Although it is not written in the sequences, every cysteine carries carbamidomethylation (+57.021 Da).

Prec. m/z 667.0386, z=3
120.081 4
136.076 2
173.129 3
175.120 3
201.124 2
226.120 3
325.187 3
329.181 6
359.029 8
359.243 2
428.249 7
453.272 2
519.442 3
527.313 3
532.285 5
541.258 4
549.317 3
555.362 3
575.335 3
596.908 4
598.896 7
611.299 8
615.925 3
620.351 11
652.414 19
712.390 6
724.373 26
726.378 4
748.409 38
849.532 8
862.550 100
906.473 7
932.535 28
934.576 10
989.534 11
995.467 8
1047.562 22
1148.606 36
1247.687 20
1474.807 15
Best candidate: TVQVVPQVTDAIQAW[Trp->Kynurenin]IAR
Chance of being right: 90%
Modified residues: oxidation to kynurenine on W15
Theoretical neutral mass: 1998.0898 Da
Error: +2.1 ppm
Matched intensity: 42%
Protein match: CTP synthase (BN1205_105030, B6KVB6)
Residues: 166-183
Observed mass: 1998.094 Da
Residues the ladder does not order: T1-V2, P6-Q7, A11-I12, I16-A17
Fragment assignments: 173.129 a_2+, 175.120 y_1+, 201.124 b_2+, 226.120 internal PQ, 325.187 internal VPQ, 329.181 b_3+, 359.243 y_3+, 428.249 b_4+, 527.313 b_5+, 532.285 y_4-NH3+, 549.317 y_4+, 620.351 y_5+, 748.409 y_6+, 932.535 y_8+, 1047.562 y_9+, 1148.606 y_10+, 1247.687 y_11+

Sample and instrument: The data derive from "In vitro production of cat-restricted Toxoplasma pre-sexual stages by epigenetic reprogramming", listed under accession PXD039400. The study covers Homo sapiens and Toxoplasma gondii RH. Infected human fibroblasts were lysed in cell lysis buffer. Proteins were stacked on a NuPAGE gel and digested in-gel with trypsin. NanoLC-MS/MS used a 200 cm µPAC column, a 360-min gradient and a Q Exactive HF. Experimental condition: strain: RH AP2XII-1 mAID / AP2XI-2 mAID; material: infected human foreskin fibroblast cells; genotype: AP2XII-1 and AP2XI-2 conditional double knockdown (auxin-inducible degron); treatment: indole-3-acetic acid (AP2 depletion); time: 48 h; medium: DMEM with 10% fetal bovine serum. The enzyme used for digestion was trypsin. Which instrument? Q Exactive HF.